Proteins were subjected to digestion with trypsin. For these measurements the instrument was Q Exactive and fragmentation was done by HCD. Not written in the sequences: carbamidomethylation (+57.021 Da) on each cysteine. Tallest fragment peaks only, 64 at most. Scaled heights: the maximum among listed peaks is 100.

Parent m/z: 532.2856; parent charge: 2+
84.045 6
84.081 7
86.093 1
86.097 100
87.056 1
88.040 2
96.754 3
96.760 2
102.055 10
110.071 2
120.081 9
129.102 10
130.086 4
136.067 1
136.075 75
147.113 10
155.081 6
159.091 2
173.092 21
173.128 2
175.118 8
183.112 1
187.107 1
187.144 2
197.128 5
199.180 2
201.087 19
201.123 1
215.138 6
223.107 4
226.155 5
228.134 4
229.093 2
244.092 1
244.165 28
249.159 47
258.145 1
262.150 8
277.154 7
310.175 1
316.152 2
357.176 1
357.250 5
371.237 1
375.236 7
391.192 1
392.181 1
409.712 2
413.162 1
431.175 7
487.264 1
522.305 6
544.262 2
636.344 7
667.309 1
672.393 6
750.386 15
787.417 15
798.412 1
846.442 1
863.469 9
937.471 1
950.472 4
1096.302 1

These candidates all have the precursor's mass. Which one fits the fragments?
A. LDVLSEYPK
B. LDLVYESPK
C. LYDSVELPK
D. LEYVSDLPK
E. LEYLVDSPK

Candidate C.

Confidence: 99%
Peak identities: 86.097 -> imm L/I, 136.075 -> imm Y, 249.159 -> a2, 244.165 -> y2, 787.417 -> y7, 147.113 -> y1, 102.055 -> imm E, 129.102 -> y1-H2O, 84.081 -> imm K-NH3, 277.154 -> b2, 431.175 -> internal DSVE, 672.393 -> y6, 84.045 -> imm E-H2O, 357.250 -> y3, 226.155 -> y2-H2O, 950.472 -> y8, 130.086 -> y1-NH3, 88.040 -> imm D, 316.152 -> internal SVE, 392.181 -> b3, 187.107 -> internal SV